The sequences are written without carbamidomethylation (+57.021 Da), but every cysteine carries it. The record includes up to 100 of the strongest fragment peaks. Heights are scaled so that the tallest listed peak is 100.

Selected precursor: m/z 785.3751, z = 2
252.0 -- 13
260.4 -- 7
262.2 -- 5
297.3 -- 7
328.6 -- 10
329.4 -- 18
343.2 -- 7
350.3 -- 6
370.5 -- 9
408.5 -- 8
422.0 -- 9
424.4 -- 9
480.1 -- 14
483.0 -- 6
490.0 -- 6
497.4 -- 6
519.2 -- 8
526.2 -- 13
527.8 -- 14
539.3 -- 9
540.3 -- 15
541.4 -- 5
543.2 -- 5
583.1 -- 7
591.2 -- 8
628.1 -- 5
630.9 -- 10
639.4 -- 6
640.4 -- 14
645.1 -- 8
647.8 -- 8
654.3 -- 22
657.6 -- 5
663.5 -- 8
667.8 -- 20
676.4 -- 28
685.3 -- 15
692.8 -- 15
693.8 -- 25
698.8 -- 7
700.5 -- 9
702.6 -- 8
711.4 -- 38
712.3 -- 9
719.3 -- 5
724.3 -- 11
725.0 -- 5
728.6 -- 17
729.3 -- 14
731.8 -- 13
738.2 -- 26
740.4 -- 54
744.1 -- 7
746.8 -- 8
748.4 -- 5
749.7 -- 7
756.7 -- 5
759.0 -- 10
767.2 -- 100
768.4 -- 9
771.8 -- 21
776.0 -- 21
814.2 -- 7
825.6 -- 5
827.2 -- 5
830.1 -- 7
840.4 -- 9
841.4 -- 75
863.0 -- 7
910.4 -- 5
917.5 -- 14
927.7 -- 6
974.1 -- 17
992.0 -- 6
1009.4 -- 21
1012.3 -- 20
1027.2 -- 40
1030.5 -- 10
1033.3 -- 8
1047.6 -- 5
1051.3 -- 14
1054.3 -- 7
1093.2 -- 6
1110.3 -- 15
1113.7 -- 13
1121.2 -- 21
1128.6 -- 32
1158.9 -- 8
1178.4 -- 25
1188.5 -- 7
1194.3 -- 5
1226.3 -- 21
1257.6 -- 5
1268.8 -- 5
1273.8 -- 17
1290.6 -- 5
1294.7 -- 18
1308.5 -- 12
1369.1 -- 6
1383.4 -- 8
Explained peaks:
| m/z | ion |
|---|---|
| 262.2 | y2 +DK |
| 540.3 | y4 +DY |
| 740.4 | y6 +SL |
| 841.4 | y7 +T |
| 1128.6 | y9 +TW |
| 543.2 | b5 |
| 917.5 | b8 +WTS |
| 1030.5 | b9 +L |
| 526.2 | b5-17 |
| 711.4 | b6-18 |
| 541.4 | y4 13C |
| 712.3 | b6-18 13C |
Putative peptide: AEQITWTSLDYDK (secure, 99%)
PTMs: none; Molecular formula: C70H104N16O25; Bond coverage: 7 of 12; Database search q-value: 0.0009; Source protein: Protein SGT1 homolog (SGT1, Q0JL44); Species: Oryza sativa; Order not fixed by the main ion series: A1-I4, D10-Y11, D12-K13

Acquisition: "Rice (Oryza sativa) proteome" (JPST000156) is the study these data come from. Organism: Oryza sativa. Sample conditions: material: undifferentiated cultured cells; extract: tryptic digest; fraction: SCX fraction 2. Enzyme used for proteolysis: trypsin. Mass spectrometer used: LTQ Orbitrap. Low-resolution MS/MS; allow 0.5 m/z on fragment masses.